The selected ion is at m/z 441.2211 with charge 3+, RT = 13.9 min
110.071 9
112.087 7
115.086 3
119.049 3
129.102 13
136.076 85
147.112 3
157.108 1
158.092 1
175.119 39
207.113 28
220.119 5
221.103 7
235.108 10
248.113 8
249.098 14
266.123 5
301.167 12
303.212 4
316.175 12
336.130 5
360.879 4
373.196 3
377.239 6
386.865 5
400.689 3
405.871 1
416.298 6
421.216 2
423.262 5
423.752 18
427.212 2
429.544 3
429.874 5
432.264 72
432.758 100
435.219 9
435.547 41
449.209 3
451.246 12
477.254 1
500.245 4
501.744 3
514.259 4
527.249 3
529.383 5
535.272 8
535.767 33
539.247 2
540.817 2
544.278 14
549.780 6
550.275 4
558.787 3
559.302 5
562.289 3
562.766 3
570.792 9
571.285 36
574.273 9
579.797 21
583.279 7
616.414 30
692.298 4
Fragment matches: 110.071 imm. H; 112.087 imm. R-NH3; 136.076 imm. Y; 157.108 y1-H2O; 158.092 y1-NH3; 175.119 y1; 207.113 a2; 235.108 b2; 316.175 y4^2; 373.196 y5^2; 386.865 y9^3; 435.219 parent-H2O^3; 435.547 parent-NH3^3; 451.246 y6^2; 477.254 y3-NH3; 500.245 y7-NH3^2; 535.272 y8-H2O^2; 535.767 y8-NH3^2; 544.278 y8^2; 570.792 y9-H2O^2; 571.285 y9-NH3^2; 574.273 b9^2; 579.797 y9^2
Peptide matches:
#1 YAADRNHYRR - firm
PTMs: none
Formula: C56H84N22O16
Calculated monoisotopic mass: 1320.6436 Da
Protein: Y-box-binding protein 1 (YBX1, P67809)
Residues: 138-147
Residues whose order the peaks leave open: A3-D4, H7-R9

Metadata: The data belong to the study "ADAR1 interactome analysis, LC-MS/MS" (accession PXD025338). Sample origin: Homo sapiens. Sample conditions: strain: HEK-293T; material: cells. Peptides were produced with trypsin as the protease. MS2 spectra: HCD, acquired on Q Exactive.